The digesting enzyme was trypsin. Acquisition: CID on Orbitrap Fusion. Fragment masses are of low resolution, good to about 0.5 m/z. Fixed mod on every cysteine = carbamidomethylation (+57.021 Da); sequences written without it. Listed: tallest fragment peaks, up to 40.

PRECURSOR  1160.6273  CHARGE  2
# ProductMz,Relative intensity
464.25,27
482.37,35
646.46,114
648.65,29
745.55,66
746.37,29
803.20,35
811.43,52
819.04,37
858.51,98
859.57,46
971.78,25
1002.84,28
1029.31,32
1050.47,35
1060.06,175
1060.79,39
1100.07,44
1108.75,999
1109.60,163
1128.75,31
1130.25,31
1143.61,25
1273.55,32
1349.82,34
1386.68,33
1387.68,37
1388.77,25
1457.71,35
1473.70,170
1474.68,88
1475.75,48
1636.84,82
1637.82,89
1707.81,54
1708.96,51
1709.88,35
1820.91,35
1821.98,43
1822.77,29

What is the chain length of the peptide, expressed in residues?
It contains 22 residues.

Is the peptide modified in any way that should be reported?
Negative.

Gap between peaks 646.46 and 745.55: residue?
They sit 99.09 apart, and that matches valine (V) (residue mass 99.07).

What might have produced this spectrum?
* TTPSIIAYSNDGEILVGQSAKR (confidence 0.99)

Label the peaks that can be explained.
b5-18 (482.37), y6 (646.46), y7 (745.55), y7+i (746.37), y15(2+) (819.04), y8 (858.51), y8+i (859.57), y9 (971.78), y20(2+) (1060.06), y13 (1386.68), y14 (1473.70), y14+i (1474.68), y15 (1636.84), y15+i (1637.82), y16 (1707.81), y16+i (1708.96), y17 (1820.91), y17+i (1821.98)

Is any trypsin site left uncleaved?
1 found, after K21.

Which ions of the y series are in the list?
y6, y7, y8, y9, y13, y14, y15, y16, y17 and y20.

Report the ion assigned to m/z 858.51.
The identity of the m/z 858.51 peak is y8: the last 8 residues (LVGQSAKR), charge 1+.